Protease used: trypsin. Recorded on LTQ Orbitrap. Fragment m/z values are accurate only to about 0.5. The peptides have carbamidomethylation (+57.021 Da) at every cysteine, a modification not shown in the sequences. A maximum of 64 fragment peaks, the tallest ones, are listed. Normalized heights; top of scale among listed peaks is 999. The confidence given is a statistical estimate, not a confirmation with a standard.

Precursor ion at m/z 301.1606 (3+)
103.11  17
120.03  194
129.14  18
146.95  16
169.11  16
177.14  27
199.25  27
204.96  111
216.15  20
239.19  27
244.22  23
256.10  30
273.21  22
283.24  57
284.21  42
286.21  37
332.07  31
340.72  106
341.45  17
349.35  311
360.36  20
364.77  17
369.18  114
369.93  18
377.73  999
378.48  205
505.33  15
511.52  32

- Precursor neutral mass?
  Evaluating 3 × (m/z − 1.00728) gives 900.460 Da.

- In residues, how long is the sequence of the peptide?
  Number of residues: 7.

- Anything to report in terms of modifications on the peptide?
  Modifications to report: none.

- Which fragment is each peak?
  199.25 y3^2
256.10 y4^2
349.35 y5^2
377.73 y6^2
204.96 b2
378.48 b6^2
244.22 b4-18^2
177.14 a2
369.18 b6-18^2 or y6-17^2
120.03 F immonium

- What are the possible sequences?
  FGWNHLK (very high)

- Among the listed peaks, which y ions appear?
  y3, y4, y5 and y6.

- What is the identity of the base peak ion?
  Ion: y6^2. m/z: 377.73. Corresponds to the last 6 residues (GWNHLK), charge 2+.

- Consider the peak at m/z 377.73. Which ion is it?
  At m/z 377.73: y6^2, corresponding to the last 6 residues (GWNHLK), charge 2+.

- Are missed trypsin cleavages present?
  Missed sites: 0.